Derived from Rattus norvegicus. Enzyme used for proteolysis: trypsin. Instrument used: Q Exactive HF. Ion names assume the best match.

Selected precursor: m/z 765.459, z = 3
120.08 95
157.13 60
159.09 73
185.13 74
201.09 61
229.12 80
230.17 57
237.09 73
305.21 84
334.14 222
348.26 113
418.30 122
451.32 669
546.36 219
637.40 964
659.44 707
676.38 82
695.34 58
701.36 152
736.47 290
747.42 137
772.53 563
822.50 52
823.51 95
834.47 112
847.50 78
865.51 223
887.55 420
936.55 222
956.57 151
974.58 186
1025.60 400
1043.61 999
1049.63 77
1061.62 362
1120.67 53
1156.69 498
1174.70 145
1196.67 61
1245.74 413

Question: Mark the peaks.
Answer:
int. AL-CO: 157.13
immonium W: 159.09
int. AL: 185.13
int. AE: 201.09
int. LD: 229.12
intact tag: 305.21
b1: 418.30
y1: 451.32
b3: 546.36
y2: 637.40
b4: 659.44
y3: 736.47
b5: 772.53
y4-H2O: 847.50
y4: 865.51
b6: 887.55
y5: 936.55
b7-H2O: 956.57
b7: 974.58
b8-H2O: 1043.61
y6: 1049.63
b8: 1061.62
y7: 1120.67
b9-H2O: 1156.69
b9: 1174.70
b10: 1245.74

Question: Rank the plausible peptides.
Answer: (+304.21)-LGALLDSSIAIAEVWK(+304.21)
Confidence: secure, 99%